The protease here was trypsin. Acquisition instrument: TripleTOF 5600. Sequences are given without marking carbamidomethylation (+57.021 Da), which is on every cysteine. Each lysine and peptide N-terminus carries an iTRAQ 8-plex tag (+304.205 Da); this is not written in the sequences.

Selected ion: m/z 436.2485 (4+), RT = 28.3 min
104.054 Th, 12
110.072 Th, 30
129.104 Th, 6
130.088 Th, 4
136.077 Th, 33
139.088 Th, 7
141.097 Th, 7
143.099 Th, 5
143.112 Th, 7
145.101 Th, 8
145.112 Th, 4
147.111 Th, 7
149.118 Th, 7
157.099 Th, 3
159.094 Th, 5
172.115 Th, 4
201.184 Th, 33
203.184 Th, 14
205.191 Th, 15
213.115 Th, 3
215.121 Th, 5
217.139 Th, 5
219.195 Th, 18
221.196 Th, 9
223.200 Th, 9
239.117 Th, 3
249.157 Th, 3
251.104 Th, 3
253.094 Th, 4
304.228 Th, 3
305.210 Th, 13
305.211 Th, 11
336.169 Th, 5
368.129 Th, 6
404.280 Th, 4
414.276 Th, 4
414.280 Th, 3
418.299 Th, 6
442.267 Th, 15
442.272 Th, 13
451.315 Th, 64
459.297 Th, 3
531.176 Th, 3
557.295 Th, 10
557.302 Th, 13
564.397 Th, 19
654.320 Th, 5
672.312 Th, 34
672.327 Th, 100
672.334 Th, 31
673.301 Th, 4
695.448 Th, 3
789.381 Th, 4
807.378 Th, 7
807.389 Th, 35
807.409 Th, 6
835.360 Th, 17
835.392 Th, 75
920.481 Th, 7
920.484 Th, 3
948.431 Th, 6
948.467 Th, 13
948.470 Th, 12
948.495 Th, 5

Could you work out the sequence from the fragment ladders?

The precursor appears at m/z 436.2485 with charge 4+; its neutral mass is 1740.965 Da.

Beginning at water plus a proton (19.018), read the y ions from the C-terminus:
y1 451.315: +432.297 = K(+304.21)
y2 564.397: +113.082 = L/I
y3 695.448: +131.051 = M
Interval from the last y ion to the full peptide (MH+): 1046.52 = a stretch of undetermined residues

The b series goes from the N-terminus, and its starting value is a proton (1.007):
b1 442.272: +441.265 = H with the terminal +304.21
b2 557.295: +115.023 = D
b3 672.327: +115.032 = D
b4 835.392: +163.065 = Y
b5 948.470: +113.078 = L/I

Across the two ladders, b 948.470 to the complement of y 695.448: 99.06 = V

The matching peptide is HDDYLVMLK; 1740.969 Da is its calculated mass. Note that the steps do not separate L from I.

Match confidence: confident
Interpreted peaks: 104.054 is imm M; 110.072 is imm H; 136.077 is imm Y; 305.211 is whole tag; 414.276 is a1; 442.272 is b1; 451.315 is y1; 557.295 is b2; 564.397 is y2; 654.320 is b3-H2O; 672.327 is b3; 695.448 is y3; 807.389 is a4; 835.392 is b4; 920.481 is a5; 948.470 is b5